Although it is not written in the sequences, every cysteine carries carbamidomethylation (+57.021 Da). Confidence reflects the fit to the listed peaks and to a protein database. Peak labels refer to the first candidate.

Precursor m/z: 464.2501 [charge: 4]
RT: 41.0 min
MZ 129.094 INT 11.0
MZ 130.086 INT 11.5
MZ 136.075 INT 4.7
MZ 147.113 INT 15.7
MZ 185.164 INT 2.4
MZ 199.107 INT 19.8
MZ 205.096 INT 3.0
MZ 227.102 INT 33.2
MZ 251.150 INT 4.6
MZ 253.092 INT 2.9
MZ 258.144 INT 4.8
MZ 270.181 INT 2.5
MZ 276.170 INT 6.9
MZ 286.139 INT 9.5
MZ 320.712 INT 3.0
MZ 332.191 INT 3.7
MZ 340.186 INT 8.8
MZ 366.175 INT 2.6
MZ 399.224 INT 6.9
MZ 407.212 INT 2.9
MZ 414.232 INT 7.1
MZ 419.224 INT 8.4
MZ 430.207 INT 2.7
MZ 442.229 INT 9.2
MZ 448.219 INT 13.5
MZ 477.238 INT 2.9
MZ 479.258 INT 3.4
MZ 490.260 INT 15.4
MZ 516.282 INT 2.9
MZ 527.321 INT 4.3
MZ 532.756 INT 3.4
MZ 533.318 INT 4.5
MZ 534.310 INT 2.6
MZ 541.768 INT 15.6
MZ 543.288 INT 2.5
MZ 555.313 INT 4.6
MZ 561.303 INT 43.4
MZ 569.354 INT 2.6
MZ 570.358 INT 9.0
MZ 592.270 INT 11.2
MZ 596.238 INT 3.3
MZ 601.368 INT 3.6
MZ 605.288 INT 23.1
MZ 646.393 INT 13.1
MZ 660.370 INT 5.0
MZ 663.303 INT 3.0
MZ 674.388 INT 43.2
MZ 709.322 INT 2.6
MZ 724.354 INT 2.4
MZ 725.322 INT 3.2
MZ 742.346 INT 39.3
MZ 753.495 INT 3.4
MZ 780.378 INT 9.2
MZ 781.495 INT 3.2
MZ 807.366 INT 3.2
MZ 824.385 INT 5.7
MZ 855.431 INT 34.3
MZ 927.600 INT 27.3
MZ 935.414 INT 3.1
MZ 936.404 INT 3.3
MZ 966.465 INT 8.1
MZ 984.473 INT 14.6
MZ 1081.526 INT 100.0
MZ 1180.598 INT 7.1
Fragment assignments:
  147.11 y(1)+
  332.19 y(3)+
  419.22 y(4)+
  490.26 y(5)+
  605.29 y(6)+
  742.35 y(7)+
  855.43 y(8)+
  984.47 y(9)+
  1081.53 y(10)+
  1180.60 y(11)+
  276.17 b(2)+
  448.22 b(4)+
  561.30 b(5)+
  674.39 b(6)+
  479.26 b(13)+++
  130.09 y(1)-NH3+
  258.14 y(2)-NH3+
  725.32 y(7)-NH3+
  966.47 y(9)-H2O+
  532.76 y(10)-NH3++
  430.21 b(4)-H2O+
  543.29 b(5)-H2O+
  646.39 a(6)+
  199.11 PE-CO internal
  227.10 PE internal
  251.15 LH internal
  253.09 HD internal
  286.14 GDI internal
  340.19 PEL internal
  366.18 LHD internal
  399.22 GDII internal
  414.23 KGDI internal
  592.27 PELHD internal
Possible peptides:
1) FKGDIIVPELHDASGQK | 99%
PTMs: none
Formula: C83H132N22O26
Calculated mass: 1852.9683 Da
Precursor error: +1.6 ppm
Cleavages seen: 13 of 16
Protein's organism: Sordaria macrospora
Measured neutral mass: 1852.971 Da
Order not shown by the fragments: F1-K2, G3-D4, G15-Q16

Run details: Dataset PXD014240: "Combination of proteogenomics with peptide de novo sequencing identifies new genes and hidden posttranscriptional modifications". Origin (species): Sordaria macrospora. Conditions of this sample: strain: R19027 (wild type); genotype: wild type; genome: PRJNA391581; material: mycelium; time: 7 days; medium: BMM liquid medium; method: trypsin digestion, pH 8. The proteins had been digested by trypsin.